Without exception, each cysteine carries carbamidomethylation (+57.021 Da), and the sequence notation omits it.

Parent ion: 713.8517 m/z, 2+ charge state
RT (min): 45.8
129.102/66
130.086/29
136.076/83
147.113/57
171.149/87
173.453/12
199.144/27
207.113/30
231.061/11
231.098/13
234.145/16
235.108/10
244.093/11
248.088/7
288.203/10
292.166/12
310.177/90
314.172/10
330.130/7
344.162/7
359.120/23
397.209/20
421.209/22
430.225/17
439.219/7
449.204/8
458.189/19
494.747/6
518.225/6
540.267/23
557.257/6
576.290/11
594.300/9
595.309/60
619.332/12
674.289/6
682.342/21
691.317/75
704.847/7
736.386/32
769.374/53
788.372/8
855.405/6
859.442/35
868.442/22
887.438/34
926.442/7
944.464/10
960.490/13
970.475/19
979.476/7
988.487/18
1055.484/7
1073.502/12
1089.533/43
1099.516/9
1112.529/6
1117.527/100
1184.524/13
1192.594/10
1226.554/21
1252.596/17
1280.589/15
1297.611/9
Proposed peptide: AYGQRDPVTEYK [0.98]
Mods: none
Formula: C63H95N17O21
Calculated mass: 1425.6888 Da
Mass error: +0.0 ppm
Intensity explained: 61%
Cleavages seen: 8 of 11
Order taken from the database: A1-Y2, G3-R5
Peak annotations: b(10) (1117.53), y(2) (310.18), imm(Y) (136.08), b(6) (691.32), y(1)-H2O (129.10), y(1) (147.11), a(10) (1089.53), a(8) (859.44), b(8) (887.44), y(6) (736.39), a(2) (207.11), y(1)-NH3 (130.09), y(4) (540.27), y(3)-H2O (421.21), b(9)-H2O (970.48), b(9) (988.49), a(11) (1252.60), b(11) (1280.59), int(TE) (231.10), a(9) (960.49), y(2)-H2O (292.17), b(5) (576.29), b(2) (235.11), y(10) (1192.59), b(10)-H2O (1099.52), b(7) (788.37), precursor-H2O^2 (704.85), y(3) (439.22), b(9)^2 (494.75), b(6)-NH3 (674.29)
Another precursor seems to contribute: VVDDQVSSPTYSK (2+, m/z 712.85): b(2) (199.14), y(2) (234.15), b(3) (314.17), y(3) (397.21), b(5) (557.26), y(5) (595.31), y(6) (682.34), y(7) (769.37), y(8) (868.44), y(11) (1226.55)

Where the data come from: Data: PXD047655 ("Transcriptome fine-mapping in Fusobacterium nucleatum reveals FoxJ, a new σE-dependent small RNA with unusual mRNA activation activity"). Species of origin: Fusobacterium nucleatum subsp. nucleatum ATCC 23726. Sample details: strain: ATCC 23726; material: cells; genome: NZ_CP028109.1. Digestion enzyme: trypsin. Fragmentation: HCD; instrument: Orbitrap Fusion.